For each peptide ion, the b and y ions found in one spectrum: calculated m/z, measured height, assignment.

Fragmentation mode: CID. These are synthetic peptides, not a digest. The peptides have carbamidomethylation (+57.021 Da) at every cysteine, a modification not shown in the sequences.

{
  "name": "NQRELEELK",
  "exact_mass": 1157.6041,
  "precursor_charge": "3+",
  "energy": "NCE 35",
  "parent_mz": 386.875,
  "peaks": [[147.113, 7, "y1"], [195.123, 1, "y3^2"], [200.109, 2, "b3^2"], [243.109, 13, "b2"], [259.645, 4, "y4^2"], [260.197, 34, "y2"], [264.630, 5, "b4^2"], [316.187, 6, "y5^2"], [321.172, 14, "b5^2"], [380.708, 21, "y6^2"], [389.239, 1, "y3"], [399.210, 2, "b3"], [450.215, 42, "b7^2"], [458.759, 100, "y7^2"], [506.757, 2, "b8^2"], [518.282, 51, "y4"], [522.788, 27, "y8^2"], [528.253, 80, "b4"], [631.366, 12, "y5"], [641.337, 2, "b5"], [760.409, 4, "y6"], [770.379, 2, "b6"], [899.422, 1, "b7"]]
}

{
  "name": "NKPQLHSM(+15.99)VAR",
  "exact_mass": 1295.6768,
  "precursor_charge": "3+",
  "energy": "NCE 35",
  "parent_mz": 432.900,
  "peaks": [[173.116, 1, "y3^2"], [175.119, 27, "y1"], [234.632, 1, "b4^2"], [243.145, 4, "b2"], [246.156, 1, "y2"], [290.150, 1, "y5^2"], [291.174, 1, "b5^2"], [340.198, 4, "b3"], [345.224, 3, "y3"], [358.679, 3, "y6^2"], [359.703, 6, "b6^2"], [403.219, 4, "b7^2"], [415.221, 100, "y7^2"], [479.250, 1, "y8^2"], [492.260, 2, "y4"], [526.271, 3, "b9^2"], [527.777, 94, "y9^2"], [579.292, 4, "y5"], [581.341, 3, "b5"], [591.824, 1, "y10^2"], [716.351, 1, "y6"], [718.399, 1, "b6"], [829.435, 2, "y7"]]
}

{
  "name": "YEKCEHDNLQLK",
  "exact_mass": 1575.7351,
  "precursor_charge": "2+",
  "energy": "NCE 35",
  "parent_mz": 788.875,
  "peaks": [[260.197, 6, "y2"], [293.113, 5, "b2"], [388.255, 7, "y3"], [421.208, 4, "b3"], [424.174, 2, "b6^2"], [498.759, 1, "y8^2"], [501.340, 6, "y4"], [578.774, 14, "y9^2"], [581.239, 21, "b4"], [595.251, 6, "b9^2"], [615.382, 54, "y5"], [642.822, 100, "y10^2"], [659.280, 18, "b10^2"], [707.343, 21, "y11^2"], [710.281, 16, "b5"], [715.822, 58, "b11^2"], [730.409, 30, "y6"], [847.340, 24, "b6"], [867.468, 43, "y7"], [962.367, 45, "b7"], [996.511, 27, "y8"], [1076.410, 8, "b8"], [1156.542, 46, "y9"], [1189.494, 18, "b9"], [1284.636, 8, "y10"], [1317.553, 22, "b10"], [1413.679, 3, "y11"], [1430.637, 10, "b11"]]
}